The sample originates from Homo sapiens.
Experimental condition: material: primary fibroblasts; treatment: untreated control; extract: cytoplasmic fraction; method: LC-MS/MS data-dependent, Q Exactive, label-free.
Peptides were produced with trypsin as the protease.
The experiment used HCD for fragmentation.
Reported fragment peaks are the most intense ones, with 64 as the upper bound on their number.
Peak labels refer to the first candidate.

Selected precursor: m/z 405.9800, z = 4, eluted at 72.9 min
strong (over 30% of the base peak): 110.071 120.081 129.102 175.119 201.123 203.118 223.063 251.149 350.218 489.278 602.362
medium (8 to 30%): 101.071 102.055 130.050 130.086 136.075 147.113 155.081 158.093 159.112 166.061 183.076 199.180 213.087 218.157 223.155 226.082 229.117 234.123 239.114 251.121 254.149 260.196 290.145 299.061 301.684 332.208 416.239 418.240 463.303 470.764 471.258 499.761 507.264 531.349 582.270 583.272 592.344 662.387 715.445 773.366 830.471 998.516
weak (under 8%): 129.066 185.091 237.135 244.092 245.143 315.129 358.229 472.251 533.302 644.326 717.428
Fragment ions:
101.071	Imm-Q
102.055	Imm-E
110.071	Imm-H
158.093	y1-NH3
175.119	y1
201.123	internal DL-CO
223.155	a2
229.117	internal DL
237.135	internal HV
244.092	internal QD
245.143	y4 2+
251.149	b2
290.145	y2
301.684	y5 2+
315.129	internal AQD
332.208	b3-H2O
350.218	b3
358.229	y6 2+
418.240	y3
463.303	b4
470.764	y8-H2O 2+
472.251	y4-NH3
489.278	y4
592.344	b5
602.362	y5
715.445	y6
830.471	y7
Hits:
1. IHVLEAQDLIAKDR (probable)
Matched intensity: 51%; Bond coverage: 11 of 13; Protein's organism: Homo sapiens; Residues whose order the peaks leave open: I1-H2, A6-Q7